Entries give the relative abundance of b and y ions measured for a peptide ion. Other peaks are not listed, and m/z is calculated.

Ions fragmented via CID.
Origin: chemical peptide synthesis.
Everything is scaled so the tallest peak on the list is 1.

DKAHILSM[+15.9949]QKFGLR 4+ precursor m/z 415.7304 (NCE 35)
(175.119 0.030) (y1)
(226.616 0.070) (b4^2)
(226.803 0.040) (b6^3)
(246.650 0.050) (y4^2)
(283.158 0.060) (b5^2)
(288.203 0.020) (y2)
(310.698 0.020) (y5^2)
(339.700 0.060) (b6^2)
(345.224 0.120) (y3)
(365.871 0.030) (y9^3)
(374.727 0.020) (y6^2)
(383.216 0.390) (b7^2)
(390.210 0.020) (b10^3)
(403.566 0.170) (y10^3)
(439.232 0.020) (b11^3)
(448.245 0.040) (y7^2)
(449.252 0.040) (y11^3)
(452.225 0.400) (b4)
(456.734 0.020) (b8^2)
(458.240 0.020) (b12^3)
(472.931 0.290) (y12^3)
(492.293 1.000) (y4)
(495.934 0.020) (b13^3)
(515.629 0.050) (y13^3)
(520.763 0.030) (b9^2)
(548.303 0.750) (y9^2)
(565.309 0.070) (b5)
(604.845 0.170) (y10^2)
(620.388 0.020) (y5)
(673.374 0.010) (y11^2)
(678.393 0.010) (b6)
(748.446 0.010) (y6)

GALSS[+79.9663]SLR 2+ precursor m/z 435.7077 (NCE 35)
(129.066 0.020) (b2)
(175.119 0.060) (y1)
(242.150 0.260) (b3)
(271.620 0.020) (y4^2)
(288.203 0.050) (y2)
(329.182 0.220) (b4)
(371.678 1.000) (y6^2)
(407.197 0.150) (y7^2)
(542.233 0.330) (y4)
(583.212 0.010) (b6)
(629.265 0.730) (y5)
(696.296 0.010) (b7)
(742.349 0.110) (y6)

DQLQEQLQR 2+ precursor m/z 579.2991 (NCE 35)
(175.119 0.172) (y1)
(244.093 0.899) (b2)
(303.178 0.465) (y2)
(357.177 0.485) (b3)
(401.214 0.030) (y6^2)
(416.262 0.545) (y3)
(457.756 0.364) (y7^2)
(485.235 0.293) (b4)
(521.786 0.101) (y8^2)
(544.320 0.515) (y4)
(614.278 0.283) (b5)
(673.363 1.000) (y5)
(742.337 0.212) (b6)
(801.421 0.939) (y6)
(855.421 0.344) (b7)
(914.505 0.768) (y7)
(983.479 0.263) (b8)

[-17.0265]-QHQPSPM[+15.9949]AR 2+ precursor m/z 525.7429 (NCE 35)
(246.156 0.020) (y2)
(249.098 0.210) (b2)
(289.142 0.010) (y5^2)
(377.157 0.650) (b3)
(393.191 0.190) (y3)
(401.697 0.030) (y7^2)
(474.210 0.020) (b4)
(490.244 0.110) (y4)
(561.242 0.030) (b5)
(577.276 0.050) (y5)
(674.329 1.000) (y6)
(802.388 0.100) (y7)
(876.367 0.010) (b8)

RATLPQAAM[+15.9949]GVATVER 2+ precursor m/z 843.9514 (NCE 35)
(304.162 0.045) (y2)
(329.193 0.068) (b3)
(403.230 0.227) (y3)
(439.724 0.045) (y8^2)
(442.277 0.409) (b4)
(475.242 0.068) (y9^2)
(478.753 0.023) (b9^2)
(504.278 0.114) (y4)
(507.263 0.068) (b10^2)
(510.761 0.136) (y10^2)
(539.330 0.091) (b5)
(556.798 0.159) (b11^2)
(574.790 0.068) (y11^2)
(575.315 0.091) (y5)
(592.316 0.091) (b12^2)
(623.316 0.136) (y12^2)
(642.840 0.091) (b13^2)
(667.389 0.295) (b6)
(674.383 0.227) (y6)
(679.858 0.114) (y13^2)
(692.374 0.341) (b14^2)
(730.382 0.091) (y14^2)
(731.405 0.386) (y7)
(738.426 0.295) (b7)
(756.896 0.295) (b15^2)
(765.901 0.091) (y15^2)
(809.463 0.500) (b8)
(878.440 0.068) (y8)
(949.477 0.114) (y9)
(956.498 0.227) (b9)
(1013.520 0.250) (b10)
(1020.514 0.227) (y10)
(1112.588 0.318) (b11)
(1183.625 0.250) (b12)
(1245.626 0.455) (y12)
(1284.673 0.205) (b13)
(1358.710 0.114) (y13)
(1383.741 0.182) (b14)
(1459.757 0.091) (y14)
(1512.784 1.000) (b15)
(1530.794 0.295) (y15)

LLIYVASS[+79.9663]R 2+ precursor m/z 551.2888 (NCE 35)
(175.119 0.030) (y1)
(227.175 0.620) (b2)
(300.131 0.010) (y5^2)
(340.259 0.330) (b3)
(342.117 0.080) (y2)
(381.663 0.010) (y6^2)
(429.149 0.250) (y3)
(438.205 0.240) (y7^2)
(494.747 0.070) (y8^2)
(500.186 0.670) (y4)
(503.323 0.250) (b4)
(599.255 0.530) (y5)
(602.391 0.380) (b5)
(673.428 0.370) (b6)
(760.460 0.070) (b7)
(762.318 1.000) (y6)
(875.402 0.870) (y7)
(927.459 0.010) (b8)
(988.486 0.030) (y8)

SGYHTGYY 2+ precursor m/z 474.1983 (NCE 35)
(182.081 0.500) (y1)
(345.145 0.080) (y2)
(383.661 0.100) (b7^2)
(402.166 0.020) (y3)
(430.682 0.020) (y7^2)
(445.183 0.070) (b4)
(503.214 0.050) (y4)
(546.231 0.030) (b5)
(603.252 0.080) (b6)
(640.273 0.020) (y5)
(766.315 1.000) (b7)
(803.336 0.070) (y6)